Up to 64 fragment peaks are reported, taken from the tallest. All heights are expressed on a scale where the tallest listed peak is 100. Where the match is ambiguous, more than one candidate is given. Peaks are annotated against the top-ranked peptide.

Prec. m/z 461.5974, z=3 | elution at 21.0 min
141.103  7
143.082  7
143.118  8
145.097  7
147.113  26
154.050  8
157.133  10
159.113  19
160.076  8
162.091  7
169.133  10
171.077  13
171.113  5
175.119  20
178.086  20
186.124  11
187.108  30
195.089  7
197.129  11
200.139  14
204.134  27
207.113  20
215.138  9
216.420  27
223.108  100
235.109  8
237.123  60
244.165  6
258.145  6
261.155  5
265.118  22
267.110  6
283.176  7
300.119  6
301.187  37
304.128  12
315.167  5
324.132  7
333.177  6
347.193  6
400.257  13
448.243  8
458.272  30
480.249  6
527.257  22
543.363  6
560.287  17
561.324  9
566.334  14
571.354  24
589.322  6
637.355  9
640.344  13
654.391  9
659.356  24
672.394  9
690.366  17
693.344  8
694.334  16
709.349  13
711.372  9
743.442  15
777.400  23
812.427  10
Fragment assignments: 147.113 y1; 186.124 y2-H2O; 187.108 y2-NH3; 204.134 y2; 315.167 y3-H2O; 324.132 GHE internal; 333.177 y3; 458.272 b4; 527.257 y5; 543.363 a5; 571.354 b5; 640.344 y6; 654.391 b6-H2O; 711.372 y7; 743.442 b7; 812.427 y8
Putative IDs: {"RISTITALGHEGK": "99%"}
Modified residues: none
Elemental formula: C59H103N19O19
Mass error: +1.9 ppm
Share of listed intensity explained: 26%
Bond coverage: 8 of 12
Protein: Remodeling and spacing factor 1 (RSF1, A0AAA9T3P5)
Protein positions: 468-480
Species: Bos taurus

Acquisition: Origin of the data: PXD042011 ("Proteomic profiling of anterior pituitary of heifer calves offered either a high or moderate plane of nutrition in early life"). Species sampled: Bos taurus. Sample details: material: anterior pituitary; time: 21 weeks of age. Proteins were digested with trypsin. Mass spectrometer: Q Exactive HF. Fragmentation method: HCD.